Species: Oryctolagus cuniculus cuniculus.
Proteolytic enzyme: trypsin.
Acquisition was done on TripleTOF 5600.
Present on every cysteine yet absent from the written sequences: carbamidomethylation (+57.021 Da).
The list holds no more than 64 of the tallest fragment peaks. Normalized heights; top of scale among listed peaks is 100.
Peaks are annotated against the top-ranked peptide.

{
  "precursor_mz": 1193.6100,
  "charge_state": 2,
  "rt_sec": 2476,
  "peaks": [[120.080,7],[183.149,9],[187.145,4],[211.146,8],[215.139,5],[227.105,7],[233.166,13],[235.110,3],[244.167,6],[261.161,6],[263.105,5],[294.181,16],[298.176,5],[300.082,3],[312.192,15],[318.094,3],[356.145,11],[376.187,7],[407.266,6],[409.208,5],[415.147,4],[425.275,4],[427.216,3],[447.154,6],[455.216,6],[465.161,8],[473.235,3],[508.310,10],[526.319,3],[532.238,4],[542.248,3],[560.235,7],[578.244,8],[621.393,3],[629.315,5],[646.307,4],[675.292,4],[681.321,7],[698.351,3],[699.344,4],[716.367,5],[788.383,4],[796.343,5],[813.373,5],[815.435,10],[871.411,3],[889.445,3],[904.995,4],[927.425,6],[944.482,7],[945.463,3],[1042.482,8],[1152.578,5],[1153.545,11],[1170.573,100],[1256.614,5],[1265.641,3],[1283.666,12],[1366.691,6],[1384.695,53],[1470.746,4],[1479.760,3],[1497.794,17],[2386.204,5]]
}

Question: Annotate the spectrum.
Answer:
y2 +PK: 244.167
y4 +DN: 473.235
y6 +SR: 716.367
y7 +V: 815.435
y8 +E: 944.482
y10 +PE: 1170.573
y11 +I: 1283.666
y12 +T: 1384.695
y13 +I: 1497.794
y16++ +PIT: 904.995
b2 +LF: 261.161
b3 +D: 376.187
b5 +SD: 578.244
b6 +P: 675.292
b7 +I: 788.383
b8 +T: 889.445
y4-H2O: 455.216
y6-H2O: 698.351
y6-NH3: 699.344
y10-H2O: 1152.578
y10-NH3: 1153.545
y11-H2O: 1265.641
y12-H2O: 1366.691
y13-H2O: 1479.760
b5-H2O: 560.235
b8-H2O: 871.411
a2: 233.166
precursor: 2386.204
PI-CO internal: 183.149
IT-CO internal: 187.145
PI internal: 211.146
IT internal: 215.139
PE internal: 227.105
FD-CO internal: 235.110
FD internal: 263.105
PIT-H2O internal: 294.181
DSD-H2O internal: 300.082
PIT internal: 312.192
DSD internal: 318.094
PEE internal: 356.145
DSDP internal: 415.147
PITI internal: 425.275
FDSD internal: 465.161
PEEVS internal: 542.248
imm(F): 120.080

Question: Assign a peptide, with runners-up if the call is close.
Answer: LFDSDPITITIPEEVSRDNPK
Reliability: almost certain, 99%